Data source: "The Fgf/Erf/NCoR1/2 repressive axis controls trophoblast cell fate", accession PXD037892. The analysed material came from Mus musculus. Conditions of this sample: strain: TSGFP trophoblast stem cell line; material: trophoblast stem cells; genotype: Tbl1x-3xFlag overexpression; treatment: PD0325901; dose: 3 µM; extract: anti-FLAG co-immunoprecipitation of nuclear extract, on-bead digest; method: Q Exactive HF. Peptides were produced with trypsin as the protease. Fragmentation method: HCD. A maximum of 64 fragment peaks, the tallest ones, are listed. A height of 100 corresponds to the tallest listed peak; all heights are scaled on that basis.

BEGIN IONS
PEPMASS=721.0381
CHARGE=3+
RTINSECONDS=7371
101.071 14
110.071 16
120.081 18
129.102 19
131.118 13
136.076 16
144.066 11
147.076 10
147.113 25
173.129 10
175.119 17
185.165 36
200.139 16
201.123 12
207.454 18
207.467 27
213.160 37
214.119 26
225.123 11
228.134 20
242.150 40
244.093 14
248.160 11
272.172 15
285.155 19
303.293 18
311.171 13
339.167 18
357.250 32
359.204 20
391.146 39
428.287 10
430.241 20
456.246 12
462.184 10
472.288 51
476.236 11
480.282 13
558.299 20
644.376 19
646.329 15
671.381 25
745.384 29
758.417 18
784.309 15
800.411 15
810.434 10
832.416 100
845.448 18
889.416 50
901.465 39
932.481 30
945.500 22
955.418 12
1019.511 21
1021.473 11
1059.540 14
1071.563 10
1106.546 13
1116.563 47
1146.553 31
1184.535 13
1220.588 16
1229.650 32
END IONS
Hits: {"LQLDGSLTLNSSSSSLQASPR": "firm"}
Chemical formula: C89H153N27O35 | Calculated mass: 2160.1022 Da | Matched intensity: 22% | Backbone bonds with an ion: 13 of 20 | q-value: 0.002 | Species: Mus musculus | Stretches of unproven order: L1-Q2, L3-L9
Matched peaks: y1 = 175.119 | y2 = 272.172 | y3 = 359.204 | y4 = 430.241 | y5 = 558.299 | y6 = 671.381 | y7 = 758.417 | y8 = 845.448 | y9 = 932.481 | y10 = 1019.511 | y11 = 1106.546 | y12 = 1220.588 | b2 = 242.150 | b2-NH3 = 225.123 | b8-H2O = 810.434 | immonium Q = 101.071
Likely also present: LVLGNISGTDPLSR (2+, m/z 721.40): b2 = 213.160 | y4 = 472.288 | y7 = 745.384 | y8 = 832.416 | y9 = 945.500 | y10 = 1059.540 | y11 = 1116.563 | y12 = 1229.650